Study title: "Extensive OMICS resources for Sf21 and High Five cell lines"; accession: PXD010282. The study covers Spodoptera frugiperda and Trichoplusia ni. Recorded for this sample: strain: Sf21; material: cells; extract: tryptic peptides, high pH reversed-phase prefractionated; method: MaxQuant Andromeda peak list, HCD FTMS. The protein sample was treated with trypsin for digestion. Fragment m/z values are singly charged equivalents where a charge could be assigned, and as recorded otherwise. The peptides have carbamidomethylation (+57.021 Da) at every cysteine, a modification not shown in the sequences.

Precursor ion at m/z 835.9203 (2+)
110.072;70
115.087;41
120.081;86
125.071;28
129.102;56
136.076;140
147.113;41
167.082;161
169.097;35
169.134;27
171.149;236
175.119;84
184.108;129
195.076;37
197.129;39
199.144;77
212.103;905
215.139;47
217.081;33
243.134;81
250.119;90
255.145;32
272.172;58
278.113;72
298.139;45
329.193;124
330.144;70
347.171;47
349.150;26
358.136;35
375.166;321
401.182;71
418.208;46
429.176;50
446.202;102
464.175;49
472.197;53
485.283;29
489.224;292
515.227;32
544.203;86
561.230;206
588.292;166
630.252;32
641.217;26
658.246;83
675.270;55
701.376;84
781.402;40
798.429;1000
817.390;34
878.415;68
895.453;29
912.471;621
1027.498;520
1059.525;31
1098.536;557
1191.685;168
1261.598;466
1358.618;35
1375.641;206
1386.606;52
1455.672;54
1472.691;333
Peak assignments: 136.076 is Imm-Y; 169.134 is internal VP-CO; 171.149 is a2; 175.119 is y1; 184.108 is internal PN-CO; 197.129 is internal VP; 199.144 is b2; 212.103 is internal PN; 250.119 is internal NY-CO; 255.145 is y2-NH3; 272.172 is y2; 278.113 is internal NY; 329.193 is y3; 349.150 is internal NYA; 375.166 is internal PNY; 446.202 is internal PNYA; 464.175 is internal NYAD; 472.197 is y4-NH3; 489.224 is y4; 561.230 is internal PNYAD; 588.292 is y5; 675.270 is internal PNYADN; 701.376 is y6; 781.402 is y7-NH3; 798.429 is y7; 895.453 is y8-NH3; 912.471 is y8; 1027.498 is y9; 1098.536 is y10; 1261.598 is y11; 1358.618 is y12-NH3; 1375.641 is y12; 1455.672 is y13-NH3; 1472.691 is y13
Potential peptides:
- VVPNYADNPLVCGPR: secure
Mods: only the fixed ones
Formula: C73H115N21O22S
Precursor error: +0.9 ppm
Share of listed intensity explained: 81%
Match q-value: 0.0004